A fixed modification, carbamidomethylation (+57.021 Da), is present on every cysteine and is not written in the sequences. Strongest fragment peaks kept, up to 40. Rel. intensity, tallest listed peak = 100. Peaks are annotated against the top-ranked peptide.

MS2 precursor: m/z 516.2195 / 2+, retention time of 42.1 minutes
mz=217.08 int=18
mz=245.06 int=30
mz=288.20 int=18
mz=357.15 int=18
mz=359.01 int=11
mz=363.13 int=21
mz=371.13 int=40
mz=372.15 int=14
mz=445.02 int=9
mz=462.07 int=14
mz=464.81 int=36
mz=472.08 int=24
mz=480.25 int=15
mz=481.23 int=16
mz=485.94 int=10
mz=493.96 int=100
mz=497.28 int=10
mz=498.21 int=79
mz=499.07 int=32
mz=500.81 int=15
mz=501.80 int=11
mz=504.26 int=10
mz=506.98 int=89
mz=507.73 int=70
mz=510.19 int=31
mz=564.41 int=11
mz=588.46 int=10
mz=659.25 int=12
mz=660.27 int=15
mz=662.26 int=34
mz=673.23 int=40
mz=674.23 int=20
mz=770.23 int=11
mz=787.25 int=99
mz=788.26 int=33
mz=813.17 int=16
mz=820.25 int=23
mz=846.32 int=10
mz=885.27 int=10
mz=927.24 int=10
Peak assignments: 217.08: a2; 245.06: b2; 359.01: b3; 363.13: y3; 506.98: parent-H2O²⁺; 510.19: y4; 673.23: y5; 674.23: y5 M+1; 770.23: b6; 787.25: y6; 788.26: y6 M+1; 885.27: b7
Ranking:
* DENYFTDK (prob. 99%)
Mods: none
Cleavages seen: 6 of 7
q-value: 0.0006
From protein: Tellurite methyltransferase (tehB, P25397)
Organism: Escherichia coli
Measured neutral mass: 1030.424 Da

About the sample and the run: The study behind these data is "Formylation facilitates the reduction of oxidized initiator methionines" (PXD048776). Sample origin: Escherichia coli. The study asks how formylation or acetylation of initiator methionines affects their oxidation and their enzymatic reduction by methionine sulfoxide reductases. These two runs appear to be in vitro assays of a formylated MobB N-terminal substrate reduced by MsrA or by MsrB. Recorded for this sample: method: C18 nanoLC, Orbitrap Fusion Lumos, positive mode, DDA CID. Proteins were cut into peptides with trypsin. Fragmentation by CID. Fragment tolerance: 0.5 m/z.